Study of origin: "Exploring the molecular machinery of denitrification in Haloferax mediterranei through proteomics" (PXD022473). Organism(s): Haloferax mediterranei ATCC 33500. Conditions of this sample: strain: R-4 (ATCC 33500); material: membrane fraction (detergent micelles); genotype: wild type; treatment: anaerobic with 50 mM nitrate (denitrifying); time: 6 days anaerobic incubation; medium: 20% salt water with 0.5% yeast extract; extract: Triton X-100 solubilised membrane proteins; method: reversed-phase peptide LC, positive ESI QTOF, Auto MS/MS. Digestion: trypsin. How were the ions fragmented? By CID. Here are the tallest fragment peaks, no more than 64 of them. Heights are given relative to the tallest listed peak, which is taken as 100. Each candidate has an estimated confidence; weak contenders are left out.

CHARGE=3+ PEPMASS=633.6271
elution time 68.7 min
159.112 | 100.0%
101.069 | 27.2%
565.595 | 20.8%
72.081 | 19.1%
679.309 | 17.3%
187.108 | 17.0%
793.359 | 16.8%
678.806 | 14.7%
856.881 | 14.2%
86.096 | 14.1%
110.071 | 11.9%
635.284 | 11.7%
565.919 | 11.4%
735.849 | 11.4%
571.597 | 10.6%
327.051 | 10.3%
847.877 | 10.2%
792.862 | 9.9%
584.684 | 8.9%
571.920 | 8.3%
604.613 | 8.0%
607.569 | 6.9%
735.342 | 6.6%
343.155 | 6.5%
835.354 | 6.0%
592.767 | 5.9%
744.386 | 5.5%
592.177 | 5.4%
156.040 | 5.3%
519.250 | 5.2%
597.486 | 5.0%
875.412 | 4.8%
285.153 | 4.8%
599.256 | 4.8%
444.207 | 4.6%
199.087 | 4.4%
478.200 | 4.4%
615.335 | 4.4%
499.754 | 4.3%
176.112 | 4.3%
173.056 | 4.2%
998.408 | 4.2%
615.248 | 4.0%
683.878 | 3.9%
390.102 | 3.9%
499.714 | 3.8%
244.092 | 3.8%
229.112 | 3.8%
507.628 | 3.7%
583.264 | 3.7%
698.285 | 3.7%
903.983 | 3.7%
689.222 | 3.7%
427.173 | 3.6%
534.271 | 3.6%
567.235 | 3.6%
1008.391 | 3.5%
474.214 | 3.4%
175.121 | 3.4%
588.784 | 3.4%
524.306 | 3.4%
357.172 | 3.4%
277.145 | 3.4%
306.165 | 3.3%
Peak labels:
175.121	y1
306.165	y2
583.264	y4
698.285	y5
835.354	y6
998.408	y7
499.714	y7++
635.284	y10++
678.806	y11++
735.342	y12++
792.862	y13++
856.881	y14++
571.597	y14+++
604.613	y15+++
187.108	b2
847.877	y14-H2O++
159.112	a2
244.092	int QD
444.207	int QDLS
72.081	imm(V)
86.096	imm(L/I)
110.071	imm(H)
679.309	y11++ 13C
735.849	y12++ 13C
793.359	y13++ 13C
Best match: SVQDLSSALYHDYNMR (confidence 99%)
Molecular formula: C81H123N23O28S; Monoisotopic mass: 1897.8629 Da; Intensity explained: 59%; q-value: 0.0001; Protein: Transcription termination factor FttA (epf2, I3R2V9); Precursor neutral mass: 1897.859 Da; Order not shown by the fragments: S7-L9, Y13-N14